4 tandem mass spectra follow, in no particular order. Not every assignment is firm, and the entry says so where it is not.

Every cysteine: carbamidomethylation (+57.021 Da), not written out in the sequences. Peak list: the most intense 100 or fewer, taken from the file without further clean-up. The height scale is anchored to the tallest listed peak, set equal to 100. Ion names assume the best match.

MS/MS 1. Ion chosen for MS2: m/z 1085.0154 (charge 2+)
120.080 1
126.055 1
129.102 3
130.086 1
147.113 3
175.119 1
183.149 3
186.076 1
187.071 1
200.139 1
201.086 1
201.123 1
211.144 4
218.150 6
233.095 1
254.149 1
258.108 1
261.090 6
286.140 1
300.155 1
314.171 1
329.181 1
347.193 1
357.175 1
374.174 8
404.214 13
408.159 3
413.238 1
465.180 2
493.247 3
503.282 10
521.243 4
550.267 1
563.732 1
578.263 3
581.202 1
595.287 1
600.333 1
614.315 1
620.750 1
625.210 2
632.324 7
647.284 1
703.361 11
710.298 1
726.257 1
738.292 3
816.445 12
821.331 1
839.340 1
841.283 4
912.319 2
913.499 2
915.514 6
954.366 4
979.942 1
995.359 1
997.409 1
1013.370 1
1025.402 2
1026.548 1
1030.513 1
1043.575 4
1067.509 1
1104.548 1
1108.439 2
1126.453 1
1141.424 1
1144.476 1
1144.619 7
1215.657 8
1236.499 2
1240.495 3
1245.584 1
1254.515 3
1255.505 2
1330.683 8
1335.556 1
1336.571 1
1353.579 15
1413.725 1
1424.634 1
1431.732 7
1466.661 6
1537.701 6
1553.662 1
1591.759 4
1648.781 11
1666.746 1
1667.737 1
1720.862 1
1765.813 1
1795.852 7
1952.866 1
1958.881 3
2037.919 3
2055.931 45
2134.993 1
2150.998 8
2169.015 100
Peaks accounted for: none made
Top hit: none found

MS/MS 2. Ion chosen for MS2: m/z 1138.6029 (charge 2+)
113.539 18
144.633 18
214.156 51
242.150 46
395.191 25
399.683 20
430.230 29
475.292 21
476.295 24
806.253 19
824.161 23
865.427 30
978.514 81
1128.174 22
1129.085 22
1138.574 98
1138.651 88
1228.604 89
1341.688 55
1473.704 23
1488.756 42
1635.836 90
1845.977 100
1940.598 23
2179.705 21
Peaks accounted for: none made
Top hit: no reliable match

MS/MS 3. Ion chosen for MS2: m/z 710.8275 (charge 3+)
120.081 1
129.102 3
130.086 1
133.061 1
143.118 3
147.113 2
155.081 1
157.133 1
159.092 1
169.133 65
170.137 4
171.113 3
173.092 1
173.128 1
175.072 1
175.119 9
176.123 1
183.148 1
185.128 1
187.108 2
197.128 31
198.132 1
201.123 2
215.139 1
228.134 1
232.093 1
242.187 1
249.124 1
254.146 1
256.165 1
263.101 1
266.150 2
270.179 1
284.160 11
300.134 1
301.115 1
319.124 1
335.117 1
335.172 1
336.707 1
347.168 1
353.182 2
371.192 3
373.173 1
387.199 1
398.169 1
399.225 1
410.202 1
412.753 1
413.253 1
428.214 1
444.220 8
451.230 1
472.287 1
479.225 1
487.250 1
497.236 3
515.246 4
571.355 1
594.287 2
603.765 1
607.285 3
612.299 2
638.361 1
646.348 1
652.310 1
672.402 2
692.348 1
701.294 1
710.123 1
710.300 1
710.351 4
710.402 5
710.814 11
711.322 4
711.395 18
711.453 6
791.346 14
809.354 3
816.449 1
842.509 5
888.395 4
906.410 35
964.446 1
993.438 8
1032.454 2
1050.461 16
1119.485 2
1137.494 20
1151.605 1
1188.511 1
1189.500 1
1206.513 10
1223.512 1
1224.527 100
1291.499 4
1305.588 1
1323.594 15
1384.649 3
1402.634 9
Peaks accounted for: none made
Top hit: no peptide assigned

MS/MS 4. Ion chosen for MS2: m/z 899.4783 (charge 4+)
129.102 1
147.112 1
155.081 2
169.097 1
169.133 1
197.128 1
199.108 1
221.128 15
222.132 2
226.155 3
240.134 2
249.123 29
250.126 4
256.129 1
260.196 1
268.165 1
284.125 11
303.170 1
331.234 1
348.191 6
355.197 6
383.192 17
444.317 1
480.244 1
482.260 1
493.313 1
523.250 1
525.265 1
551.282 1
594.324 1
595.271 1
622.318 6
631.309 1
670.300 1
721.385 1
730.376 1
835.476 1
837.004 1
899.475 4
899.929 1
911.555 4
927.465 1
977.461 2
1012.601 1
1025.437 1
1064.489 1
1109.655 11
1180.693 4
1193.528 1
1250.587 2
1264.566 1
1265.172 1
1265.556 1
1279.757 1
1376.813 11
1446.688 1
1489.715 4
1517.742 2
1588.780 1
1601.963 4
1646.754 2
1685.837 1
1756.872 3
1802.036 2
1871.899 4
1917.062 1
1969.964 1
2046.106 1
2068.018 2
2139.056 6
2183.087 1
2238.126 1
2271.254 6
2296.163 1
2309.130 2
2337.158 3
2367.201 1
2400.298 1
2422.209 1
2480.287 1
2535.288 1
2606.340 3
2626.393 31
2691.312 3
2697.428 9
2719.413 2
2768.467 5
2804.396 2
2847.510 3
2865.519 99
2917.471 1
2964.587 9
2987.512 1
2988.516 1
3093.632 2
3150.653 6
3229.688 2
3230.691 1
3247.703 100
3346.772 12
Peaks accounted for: y1+ 147.112; y2+ 260.196; y3+ 331.234; y4+ 444.317; y8+ 911.555; y9+ 1012.601; y10+ 1109.655; y11+ 1180.693; y12+ 1279.757; y13+ 1376.813; y15+ 1601.963; y16++ 837.004; y17+ 1802.036; y18+ 1917.062; y19+ 2046.106; y21+ 2271.254; y22+ 2400.298; y23++ 1265.172; y24+ 2626.393; y25+ 2697.428; y26+ 2768.467; y27+ 2865.519; y28+ 2964.587; y29+ 3093.632; y30+ 3150.653; y31+ 3247.703; y32+ 3346.772; b2+ 249.123; b3+ 348.191; b6+ 631.309; b7+ 730.376; y1-H2O+ 129.102; y27-H2O+ 2847.510; y31-H2O+ 3229.688; a2+ 221.128; prec++++ 899.475; internal PG 155.081; internal PA 169.097; internal VP-CO 169.133; internal VP 197.128; internal PT 199.108; internal PK 226.155; internal PAA 240.134; internal VPA 268.165; internal PGE 284.125; internal EPK 355.197; internal VPGE 383.192; internal PGEVP 480.244; internal PKPVA 493.313; internal PGEVPA 551.282; internal PAAPEE 595.271; internal PKEDEA 670.300; a2+ 13C 222.132; b2+ 13C 250.126; y31-H2O+ 13C 3230.691
Top hit: TFVPGEVPAAPEEPKEDEAPKPVAPTPEQIIAIK 99%
Chemical formula: C164H260N38O52; Bonds covered: 27 of 33; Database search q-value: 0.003

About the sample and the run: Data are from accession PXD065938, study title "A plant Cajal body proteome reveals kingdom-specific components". Sample origin: Nicotiana benthamiana. The digesting enzyme was trypsin. Where isotope peaks gave a fragment's charge, it was converted to its singly charged m/z.